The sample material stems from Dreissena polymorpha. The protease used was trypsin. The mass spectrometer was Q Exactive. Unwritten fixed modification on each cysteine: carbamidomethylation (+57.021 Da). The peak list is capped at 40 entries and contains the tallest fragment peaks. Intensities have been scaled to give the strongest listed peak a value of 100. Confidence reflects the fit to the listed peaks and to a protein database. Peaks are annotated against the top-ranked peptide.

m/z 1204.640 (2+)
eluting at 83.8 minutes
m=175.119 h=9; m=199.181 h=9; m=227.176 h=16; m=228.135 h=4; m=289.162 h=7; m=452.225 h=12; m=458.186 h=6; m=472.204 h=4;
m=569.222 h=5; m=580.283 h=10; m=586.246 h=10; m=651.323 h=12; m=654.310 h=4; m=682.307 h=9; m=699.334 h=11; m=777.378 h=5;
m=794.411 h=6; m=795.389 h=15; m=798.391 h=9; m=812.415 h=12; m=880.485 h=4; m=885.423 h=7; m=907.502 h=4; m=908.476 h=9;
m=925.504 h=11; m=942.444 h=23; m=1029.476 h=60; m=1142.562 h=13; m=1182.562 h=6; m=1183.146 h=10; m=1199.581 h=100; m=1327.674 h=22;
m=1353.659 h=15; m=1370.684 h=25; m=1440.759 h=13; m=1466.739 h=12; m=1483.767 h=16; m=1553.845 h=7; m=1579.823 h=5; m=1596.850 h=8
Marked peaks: 175.12 [y1+ +R], 289.16 [y2+ +N], 452.23 [y3+ +Y], 580.28 [y4+ +Q], 651.32 [y5+ +A], 798.39 [y6+ +F], 885.42 [y7+ +S], 942.44 [y8+ +G], 1029.48 [y9+ +S], 1142.56 [y10+ +I], 1199.58 [y11+ +G], 1370.68 [y12+ +K[Carbamyl]], 1483.77 [y13+ +L], 1596.85 [y14+ +L], 227.18 [b2+ +IL], 812.42 [b7+], 925.50 [b8+ +L], 1182.56 [y11-NH3+], 1353.66 [y12-NH3+], 1466.74 [y13-NH3+], 1579.82 [y14-NH3+], 794.41 [b7-H2O+], 795.39 [b7-NH3+], 908.48 [b8-NH3+], 199.18 [a2+], 228.14 [int LN], 458.19 [int LNDD], 472.20 [int DDQL]
Proposed sequence: ILLNDDQLLK[Carbamyl]GISGSFAQYNR
Confidence: highly likely, 90%
Elemental formula: C106H170N30O34 | Cleavages seen: 15 of 20 | Taxon: Dreissena polymorpha | Neutral mass: 2407.265 Da | Residues the ladder does not order: L3-Q7